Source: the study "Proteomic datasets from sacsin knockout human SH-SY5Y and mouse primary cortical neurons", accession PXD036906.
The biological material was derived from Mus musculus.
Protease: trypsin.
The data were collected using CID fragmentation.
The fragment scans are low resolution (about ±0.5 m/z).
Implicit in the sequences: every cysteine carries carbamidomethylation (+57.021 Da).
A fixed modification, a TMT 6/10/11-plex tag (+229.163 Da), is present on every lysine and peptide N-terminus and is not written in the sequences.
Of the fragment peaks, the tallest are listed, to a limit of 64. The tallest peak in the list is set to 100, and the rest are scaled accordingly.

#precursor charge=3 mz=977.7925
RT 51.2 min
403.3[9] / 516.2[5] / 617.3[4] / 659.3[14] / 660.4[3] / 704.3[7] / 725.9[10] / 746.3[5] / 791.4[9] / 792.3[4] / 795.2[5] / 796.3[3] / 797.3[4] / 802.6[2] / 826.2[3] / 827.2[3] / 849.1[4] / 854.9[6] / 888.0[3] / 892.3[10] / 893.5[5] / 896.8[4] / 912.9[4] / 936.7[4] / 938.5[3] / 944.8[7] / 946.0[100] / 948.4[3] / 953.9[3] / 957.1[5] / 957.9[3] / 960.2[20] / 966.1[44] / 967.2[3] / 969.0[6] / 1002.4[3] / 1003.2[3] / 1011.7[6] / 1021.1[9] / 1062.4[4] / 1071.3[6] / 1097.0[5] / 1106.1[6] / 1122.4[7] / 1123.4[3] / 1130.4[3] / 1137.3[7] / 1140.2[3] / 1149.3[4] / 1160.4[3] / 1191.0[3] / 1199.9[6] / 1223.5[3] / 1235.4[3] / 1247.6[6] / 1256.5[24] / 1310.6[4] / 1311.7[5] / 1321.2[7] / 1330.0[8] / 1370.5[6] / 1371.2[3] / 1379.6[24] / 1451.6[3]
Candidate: NDTVSSNSSNNTGNSTTETSSTLEVR
Reliability: 99%
Other contenders: n/a
PTMs: only the fixed ones
Calculated monoisotopic mass: 2930.3540 Da
Mass error: +0.6 ppm
Matched intensity: 28%
Backbone bonds with an ion: 14 of 25
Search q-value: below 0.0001
From protein: Spermatid perinuclear RNA-binding protein (Strbp, Q91WM1)
Neutral mass: 2930.356 Da
Order not fixed by the main ion series: N1-V4, S6-N10, N11-T12, G13-N14, T17-E18, V25-R26
Peaks accounted for: 1256.5 is b23-H2O 2+ or b23-NH3 2+, 659.3 is b4, 725.9 is b12 2+, 892.3 is y8, 791.4 is y7, 403.3 is y3, 1330.0 is b24 2+, 1122.4 is y10, 704.3 is y6, 854.9 is b15 2+, 516.2 is y4, 893.5 is y8 isotope, 746.3 is b5, 792.3 is y7 isotope, 617.3 is y5, 1310.6 is y12, 1235.4 is b10, 1223.5 is y11, 1123.4 is y10 isotope, 660.4 is b4 isotope